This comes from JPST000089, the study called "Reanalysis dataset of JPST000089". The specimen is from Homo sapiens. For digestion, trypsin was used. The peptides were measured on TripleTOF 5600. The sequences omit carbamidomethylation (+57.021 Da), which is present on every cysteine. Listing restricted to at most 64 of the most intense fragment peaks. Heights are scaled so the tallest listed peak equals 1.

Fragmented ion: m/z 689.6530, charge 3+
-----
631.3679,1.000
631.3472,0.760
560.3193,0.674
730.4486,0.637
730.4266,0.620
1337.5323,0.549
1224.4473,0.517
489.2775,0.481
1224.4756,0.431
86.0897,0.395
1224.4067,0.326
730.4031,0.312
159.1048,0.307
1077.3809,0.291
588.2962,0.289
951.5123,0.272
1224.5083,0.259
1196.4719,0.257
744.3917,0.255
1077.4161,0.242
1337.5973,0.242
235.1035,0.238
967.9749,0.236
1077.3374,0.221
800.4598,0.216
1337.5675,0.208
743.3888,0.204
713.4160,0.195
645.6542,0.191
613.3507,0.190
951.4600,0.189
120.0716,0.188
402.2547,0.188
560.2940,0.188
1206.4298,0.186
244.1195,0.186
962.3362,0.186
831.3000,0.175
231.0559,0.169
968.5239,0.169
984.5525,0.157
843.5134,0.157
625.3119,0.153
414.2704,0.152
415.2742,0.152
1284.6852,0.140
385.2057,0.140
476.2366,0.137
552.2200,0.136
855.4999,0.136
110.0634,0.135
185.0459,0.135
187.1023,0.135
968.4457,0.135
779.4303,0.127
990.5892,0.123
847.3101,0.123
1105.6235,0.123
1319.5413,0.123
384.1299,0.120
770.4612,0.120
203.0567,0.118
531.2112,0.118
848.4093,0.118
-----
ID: DDDSNFHMDFIVAASNLR [highly likely, 90%]
Chemical formula: C88H131N25O31S
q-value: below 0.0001
Observed mass: 2065.937 Da
Residues the ladder does not order: D1-H7, N16-R18
Identified fragments: [(402.2547, "y_3"), (489.2775, "y_4"), (560.3193, "y_5"), (613.3507, "y_6-H2O"), (631.3472, "y_6"), (730.4266, "y_7"), (831.3000, "b_7"), (843.5134, "y_8"), (962.3362, "b_8"), (990.5892, "y_9"), (1077.3374, "b_9"), (1105.6235, "y_10"), (1206.4298, "b_10-H2O"), (1224.4067, "b_10"), (1337.5323, "b_11")]